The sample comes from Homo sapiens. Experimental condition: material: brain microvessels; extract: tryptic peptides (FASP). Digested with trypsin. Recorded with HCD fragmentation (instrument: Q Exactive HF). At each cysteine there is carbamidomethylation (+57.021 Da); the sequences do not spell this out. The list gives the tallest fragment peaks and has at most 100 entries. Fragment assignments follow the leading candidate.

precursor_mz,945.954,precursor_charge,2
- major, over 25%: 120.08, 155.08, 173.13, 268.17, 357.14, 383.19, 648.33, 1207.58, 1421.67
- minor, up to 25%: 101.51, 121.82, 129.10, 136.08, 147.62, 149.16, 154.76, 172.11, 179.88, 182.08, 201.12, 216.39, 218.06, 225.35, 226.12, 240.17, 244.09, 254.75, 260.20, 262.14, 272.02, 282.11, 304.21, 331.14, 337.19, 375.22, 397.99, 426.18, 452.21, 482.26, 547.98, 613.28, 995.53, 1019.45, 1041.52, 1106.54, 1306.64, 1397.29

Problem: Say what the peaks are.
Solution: 129.10 y_1-H2O; 262.14 y_2; 268.17 int(PGI); 282.11 b_3-H2O; 357.14 b_4; 375.22 y_3; 383.19 int(PGID); 452.21 b_5-H2O; 482.26 int(PGIDV); 648.33 y_5; 1106.54 y_9; 1207.58 y_10; 1306.64 y_11; 1421.67 y_12

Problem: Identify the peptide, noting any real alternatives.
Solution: DSPGIDVTTELDSWIDK
Confidence: 99%

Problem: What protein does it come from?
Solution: Mitofusin-2 (MFN2, O95140), residues 199 to 215.